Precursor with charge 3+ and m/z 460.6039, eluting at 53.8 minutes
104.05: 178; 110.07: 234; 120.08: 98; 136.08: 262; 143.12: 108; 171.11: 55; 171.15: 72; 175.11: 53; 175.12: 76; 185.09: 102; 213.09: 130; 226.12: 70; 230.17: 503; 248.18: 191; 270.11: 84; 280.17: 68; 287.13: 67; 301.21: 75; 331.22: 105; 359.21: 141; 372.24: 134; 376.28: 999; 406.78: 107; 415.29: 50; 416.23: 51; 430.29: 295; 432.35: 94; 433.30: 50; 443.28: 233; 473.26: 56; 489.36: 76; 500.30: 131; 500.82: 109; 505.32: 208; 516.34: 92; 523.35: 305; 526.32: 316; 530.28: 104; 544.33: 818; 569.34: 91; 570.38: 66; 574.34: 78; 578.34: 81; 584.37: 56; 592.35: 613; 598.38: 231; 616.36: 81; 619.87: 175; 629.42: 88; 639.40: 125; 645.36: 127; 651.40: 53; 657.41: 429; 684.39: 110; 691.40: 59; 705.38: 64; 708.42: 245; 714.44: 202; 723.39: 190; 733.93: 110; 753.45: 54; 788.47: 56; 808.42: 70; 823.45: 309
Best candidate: [TMT6plex]-AAATLMSEK[TMT6plex]
P(correct): 99%
Mods: a TMT 6/10/11-plex tag on the N-terminus and a TMT 6/10/11-plex tag on K9
Chemical formula: C54[13C]8H108N12[15N]2O18S
Calculated mass: 1378.7896 Da
Precursor error: +0.2 ppm
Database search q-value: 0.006
Species: Felis catus
Annotated peaks:
- M immonium, 104.05
- intact tag, 230.17
- b1, 301.21
- b2, 372.24
- y1, 376.28
- a3, 415.29
- b3, 443.28
- y2, 505.32
- a4, 516.34
- b4-H2O, 526.32
- b4, 544.33
- y3-H2O, 574.34
- y3, 592.35
- a5, 629.42
- b5-H2O, 639.40
- b5, 657.41
- y4-H2O, 705.38
- y4, 723.39

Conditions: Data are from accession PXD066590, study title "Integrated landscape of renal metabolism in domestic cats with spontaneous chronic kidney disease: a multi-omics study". The biological source of the sample is Felis catus. Recorded for this sample: material: kidney medulla. Protein digestion was performed with trypsin. Data acquired on Orbitrap Fusion Lumos.